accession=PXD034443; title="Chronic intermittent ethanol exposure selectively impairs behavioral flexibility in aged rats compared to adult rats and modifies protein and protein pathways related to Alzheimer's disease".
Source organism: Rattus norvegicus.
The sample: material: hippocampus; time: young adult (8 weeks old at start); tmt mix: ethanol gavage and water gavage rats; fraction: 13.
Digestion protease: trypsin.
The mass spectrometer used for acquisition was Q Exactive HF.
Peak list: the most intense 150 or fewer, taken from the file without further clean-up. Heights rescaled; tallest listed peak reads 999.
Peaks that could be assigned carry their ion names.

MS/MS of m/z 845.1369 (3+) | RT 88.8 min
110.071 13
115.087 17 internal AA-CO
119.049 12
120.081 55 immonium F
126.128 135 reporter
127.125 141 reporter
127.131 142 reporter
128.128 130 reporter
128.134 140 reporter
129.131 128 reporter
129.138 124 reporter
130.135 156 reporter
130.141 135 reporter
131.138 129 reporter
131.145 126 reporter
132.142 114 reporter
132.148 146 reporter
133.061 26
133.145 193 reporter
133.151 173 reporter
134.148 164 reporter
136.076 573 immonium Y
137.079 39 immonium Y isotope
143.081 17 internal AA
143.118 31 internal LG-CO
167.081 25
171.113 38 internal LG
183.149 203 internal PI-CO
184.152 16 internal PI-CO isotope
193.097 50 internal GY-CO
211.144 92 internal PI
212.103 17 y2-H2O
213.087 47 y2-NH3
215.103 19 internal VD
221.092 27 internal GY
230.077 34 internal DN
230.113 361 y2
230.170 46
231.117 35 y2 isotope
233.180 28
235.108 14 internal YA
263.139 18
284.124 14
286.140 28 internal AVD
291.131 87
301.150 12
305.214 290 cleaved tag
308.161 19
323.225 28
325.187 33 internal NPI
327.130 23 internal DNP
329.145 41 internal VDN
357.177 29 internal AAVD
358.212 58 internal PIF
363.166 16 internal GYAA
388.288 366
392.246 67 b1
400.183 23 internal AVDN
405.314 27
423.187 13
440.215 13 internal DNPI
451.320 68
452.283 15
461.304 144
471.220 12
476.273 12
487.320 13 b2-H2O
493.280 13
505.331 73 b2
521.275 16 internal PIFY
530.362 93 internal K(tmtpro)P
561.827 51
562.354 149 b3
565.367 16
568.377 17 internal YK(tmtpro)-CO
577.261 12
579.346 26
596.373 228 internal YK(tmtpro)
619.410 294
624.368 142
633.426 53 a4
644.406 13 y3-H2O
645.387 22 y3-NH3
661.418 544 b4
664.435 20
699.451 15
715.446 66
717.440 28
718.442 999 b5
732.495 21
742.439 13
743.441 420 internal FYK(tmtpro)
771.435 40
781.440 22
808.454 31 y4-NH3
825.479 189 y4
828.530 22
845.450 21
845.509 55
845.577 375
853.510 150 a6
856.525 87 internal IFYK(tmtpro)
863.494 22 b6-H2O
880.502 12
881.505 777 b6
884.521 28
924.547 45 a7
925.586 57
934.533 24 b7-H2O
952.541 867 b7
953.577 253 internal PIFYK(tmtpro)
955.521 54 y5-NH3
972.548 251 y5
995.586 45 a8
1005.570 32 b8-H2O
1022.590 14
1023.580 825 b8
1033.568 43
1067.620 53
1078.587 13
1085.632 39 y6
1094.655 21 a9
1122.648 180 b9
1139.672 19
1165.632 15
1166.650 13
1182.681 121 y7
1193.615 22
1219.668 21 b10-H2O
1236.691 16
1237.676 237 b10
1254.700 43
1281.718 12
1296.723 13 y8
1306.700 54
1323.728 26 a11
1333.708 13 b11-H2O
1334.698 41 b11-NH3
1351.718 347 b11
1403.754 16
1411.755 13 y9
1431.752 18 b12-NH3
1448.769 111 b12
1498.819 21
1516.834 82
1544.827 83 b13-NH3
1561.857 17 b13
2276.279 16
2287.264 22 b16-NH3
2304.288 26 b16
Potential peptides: {"(tmtpro)-SLGVGYAAVDNPIFYK(tmtpro)PN": "99%"}
Modifications: a TMTpro tag on the N-terminus and a TMTpro tag on K16
Formula: C106[13C]14H183N23[15N]4O32
Monoisotopic mass: 2532.3874 Da
Mass error: +0.6 ppm
Source protein: proton-translocating NAD(P)(+) transhydrogenase (Nnt, A0A8I6A0P0)
Observed mass: 2532.389 Da
Termini: one end was not made by the enzyme